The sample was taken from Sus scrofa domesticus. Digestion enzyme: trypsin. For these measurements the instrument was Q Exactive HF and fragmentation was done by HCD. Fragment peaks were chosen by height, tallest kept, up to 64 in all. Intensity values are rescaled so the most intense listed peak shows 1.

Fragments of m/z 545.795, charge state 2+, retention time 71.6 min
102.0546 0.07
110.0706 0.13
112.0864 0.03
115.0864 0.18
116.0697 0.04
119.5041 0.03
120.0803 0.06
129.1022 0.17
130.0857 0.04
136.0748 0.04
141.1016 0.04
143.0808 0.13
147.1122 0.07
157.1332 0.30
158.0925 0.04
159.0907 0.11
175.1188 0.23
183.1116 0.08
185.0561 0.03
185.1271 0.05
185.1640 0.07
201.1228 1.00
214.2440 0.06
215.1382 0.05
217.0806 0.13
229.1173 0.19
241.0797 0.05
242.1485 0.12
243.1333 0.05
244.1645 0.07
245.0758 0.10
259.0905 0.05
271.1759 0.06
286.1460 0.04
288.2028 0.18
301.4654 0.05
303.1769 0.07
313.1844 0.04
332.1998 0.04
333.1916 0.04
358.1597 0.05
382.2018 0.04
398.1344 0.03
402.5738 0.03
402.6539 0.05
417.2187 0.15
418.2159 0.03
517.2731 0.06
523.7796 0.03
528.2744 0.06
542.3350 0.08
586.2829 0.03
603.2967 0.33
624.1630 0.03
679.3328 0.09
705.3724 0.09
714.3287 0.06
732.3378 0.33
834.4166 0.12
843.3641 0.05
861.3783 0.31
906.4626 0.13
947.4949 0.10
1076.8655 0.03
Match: AIGAVSTSAWK
Confidence in the match: strong
Mods: none | Formula: C49H79N13O15 | Monoisotopic mass: 1089.5819 Da | Explained intensity: 18% | Neutral mass: 1089.575 Da
Fragment annotation:
m/z 129.1022: y1-H2O
m/z 130.0857: y1-NH3
m/z 147.1122: y1
m/z 157.1332: a2
m/z 159.0907: immonium W
m/z 185.1271: b2
m/z 242.1485: b3
m/z 313.1844: b4
m/z 333.1916: y2
m/z 679.3328: y6
m/z 906.4626: y9